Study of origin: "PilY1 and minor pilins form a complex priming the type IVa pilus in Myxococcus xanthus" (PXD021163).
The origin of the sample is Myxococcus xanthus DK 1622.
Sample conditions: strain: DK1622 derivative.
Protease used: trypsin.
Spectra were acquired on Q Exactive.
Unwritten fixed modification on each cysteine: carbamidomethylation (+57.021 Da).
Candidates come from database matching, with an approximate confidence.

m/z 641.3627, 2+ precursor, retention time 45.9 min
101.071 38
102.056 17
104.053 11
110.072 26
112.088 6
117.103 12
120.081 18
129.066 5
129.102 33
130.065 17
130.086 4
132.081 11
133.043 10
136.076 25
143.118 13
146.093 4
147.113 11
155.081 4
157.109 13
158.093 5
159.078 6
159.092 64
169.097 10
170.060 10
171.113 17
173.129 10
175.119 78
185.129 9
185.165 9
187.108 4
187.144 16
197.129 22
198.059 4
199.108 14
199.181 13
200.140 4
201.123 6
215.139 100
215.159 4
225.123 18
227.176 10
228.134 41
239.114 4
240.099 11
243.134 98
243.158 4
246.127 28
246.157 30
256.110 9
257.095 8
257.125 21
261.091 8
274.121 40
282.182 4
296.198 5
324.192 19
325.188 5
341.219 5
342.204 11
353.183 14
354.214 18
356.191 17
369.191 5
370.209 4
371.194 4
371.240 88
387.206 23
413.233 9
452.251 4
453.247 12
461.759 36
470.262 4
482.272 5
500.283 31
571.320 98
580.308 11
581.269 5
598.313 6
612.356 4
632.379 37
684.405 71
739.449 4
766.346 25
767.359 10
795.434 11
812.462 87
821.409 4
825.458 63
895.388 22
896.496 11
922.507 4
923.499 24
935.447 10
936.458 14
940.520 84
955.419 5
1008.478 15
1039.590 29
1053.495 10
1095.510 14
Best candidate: ELVQQIAEPVR
P(correct): 99%
Chemical formula: C56H96N16O18
Calculated monoisotopic mass: 1280.7089 Da
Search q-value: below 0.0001
Neutral mass: 1280.711 Da
Stretches of unproven order: E1-L2, P9-V10
Ions assigned: 175.119 = y1+, 371.240 = y3+, 500.283 = y4+, 571.320 = y5+, 684.405 = y6+, 812.462 = y7+, 940.520 = y8+, 1039.590 = y9+, 243.134 = b2+, 342.204 = b3+, 470.262 = b4+, 157.109 = y1-H2O+, 158.093 = y1-NH3+, 354.214 = y3-NH3+, 482.272 = y4-H2O+, 795.434 = y7-NH3+, 922.507 = y8-H2O+, 923.499 = y8-NH3+, 461.759 = y8-H2O++, 225.123 = b2-H2O+, 324.192 = b3-H2O+, 452.251 = b4-H2O+, 580.308 = b5-H2O+, 102.056 = a1+, 215.139 = a2+, 185.129 = int IA, 197.129 = int PV, 200.140 = int VQ-CO, 228.134 = int VQ, 257.125 = int QQ, 341.219 = int LVQ, 356.191 = int VQQ, 370.209 = int QQI, 101.071 = imm Q, 112.088 = imm R-NH3